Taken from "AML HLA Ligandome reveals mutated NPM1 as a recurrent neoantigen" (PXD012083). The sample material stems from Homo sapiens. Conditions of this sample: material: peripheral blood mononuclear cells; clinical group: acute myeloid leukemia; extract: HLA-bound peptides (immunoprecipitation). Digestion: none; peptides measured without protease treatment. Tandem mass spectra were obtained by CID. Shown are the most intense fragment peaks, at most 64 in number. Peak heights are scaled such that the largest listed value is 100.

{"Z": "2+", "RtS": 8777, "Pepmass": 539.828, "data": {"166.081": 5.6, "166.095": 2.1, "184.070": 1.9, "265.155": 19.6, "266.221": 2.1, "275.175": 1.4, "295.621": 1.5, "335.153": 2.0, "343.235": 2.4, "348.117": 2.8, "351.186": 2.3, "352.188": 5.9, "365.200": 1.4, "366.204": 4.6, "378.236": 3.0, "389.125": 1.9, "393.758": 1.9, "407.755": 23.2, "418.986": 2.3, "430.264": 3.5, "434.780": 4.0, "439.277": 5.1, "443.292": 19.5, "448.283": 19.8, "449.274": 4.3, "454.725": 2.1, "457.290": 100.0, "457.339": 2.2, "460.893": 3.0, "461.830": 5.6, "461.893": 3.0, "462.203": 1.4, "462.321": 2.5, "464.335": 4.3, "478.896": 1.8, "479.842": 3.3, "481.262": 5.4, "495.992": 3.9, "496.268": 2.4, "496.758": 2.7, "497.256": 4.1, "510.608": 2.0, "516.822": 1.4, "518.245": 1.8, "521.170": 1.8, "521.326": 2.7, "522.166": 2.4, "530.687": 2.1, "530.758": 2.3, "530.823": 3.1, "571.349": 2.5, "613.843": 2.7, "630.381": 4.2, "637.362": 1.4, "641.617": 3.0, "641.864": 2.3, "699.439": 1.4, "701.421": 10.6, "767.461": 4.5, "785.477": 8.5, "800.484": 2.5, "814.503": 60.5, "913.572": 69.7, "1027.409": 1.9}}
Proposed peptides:
- KTLSSLALVF	almost certain, 99%
Chemical formula: C51H87N11O14 | Cleavages seen: 6 of 9 | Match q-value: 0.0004 | Protein's organism: Homo sapiens | Neutral mass: 1077.641 Da
Peak annotations:
m/z 265.155: y2
m/z 343.235: b3
m/z 378.236: y3
m/z 407.755: b8++
m/z 430.264: b4
m/z 448.283: b9-H2O++
m/z 449.274: y4
m/z 457.290: b9++
m/z 530.823: precursor-H2O++
m/z 630.381: b6
m/z 701.421: b7
m/z 814.503: b8
m/z 913.572: b9